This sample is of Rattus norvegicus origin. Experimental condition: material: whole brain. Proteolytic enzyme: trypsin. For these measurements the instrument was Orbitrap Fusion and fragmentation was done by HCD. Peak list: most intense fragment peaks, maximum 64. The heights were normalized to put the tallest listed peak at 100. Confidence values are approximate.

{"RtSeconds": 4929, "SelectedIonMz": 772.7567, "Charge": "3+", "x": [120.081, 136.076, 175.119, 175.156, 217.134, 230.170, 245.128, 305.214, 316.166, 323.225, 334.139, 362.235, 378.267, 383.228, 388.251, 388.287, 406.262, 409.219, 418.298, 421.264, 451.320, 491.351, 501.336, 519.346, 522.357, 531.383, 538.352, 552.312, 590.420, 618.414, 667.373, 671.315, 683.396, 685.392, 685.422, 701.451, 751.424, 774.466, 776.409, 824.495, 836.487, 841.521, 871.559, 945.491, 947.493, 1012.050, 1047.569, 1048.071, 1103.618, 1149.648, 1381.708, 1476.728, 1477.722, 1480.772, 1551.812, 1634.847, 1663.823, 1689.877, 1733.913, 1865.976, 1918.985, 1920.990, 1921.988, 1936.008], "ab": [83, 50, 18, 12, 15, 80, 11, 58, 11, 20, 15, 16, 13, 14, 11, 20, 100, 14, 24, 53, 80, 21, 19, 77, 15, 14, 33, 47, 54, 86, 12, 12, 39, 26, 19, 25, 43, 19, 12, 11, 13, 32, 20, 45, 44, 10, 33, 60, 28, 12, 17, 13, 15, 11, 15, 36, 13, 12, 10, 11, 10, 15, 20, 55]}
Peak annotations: 451.320 [y1 +K[TMTpro]], 538.352 [y2 +S], 685.422 [y3 +F], 841.521 [y4 +R], 421.264 [y4^2], 1103.618 [y6 +FD], 552.312 [y6^2], 1381.708 [y8 +YD], 1480.772 [y9 +V], 1551.812 [y10 +A], 776.409 [y10^2], 406.262 [b1 +[TMTpro]-T], 519.346 [b2 +L], 618.414 [b3 +V], 836.487 [b5 +M[Oxidation]A], 824.495 [y4-NH3], 1634.847 [y11-CH4SO], 1733.913 [y12-CH4SO], 947.493 [y13-NH3^2], 501.336 [b2-H2O], 701.451 [b4-CH4SO], 871.559 [b6-CH4SO], 1149.648 [b8-CH4SO], 378.267 [a1], 491.351 [a2], 590.420 [a3], 751.424 [p-CH4SO^3], 120.081 [immonium F], 136.076 [immonium Y], 305.214 [tag ion]
Possible peptides:
#1 [TMTpro]-TLVM[Oxidation]AVYDFDRFSK[TMTpro] | 0.99
Formula: C94[13C]14H168N20[15N]4O29S
Calculated monoisotopic mass: 2315.2481 Da
Precursor mass error: +0.1 ppm
Explained intensity: 61%
Cleavages seen: 11 of 13
Neutral mass: 2315.248 Da
Order not shown by the fragments: Y7-D8, F9-D10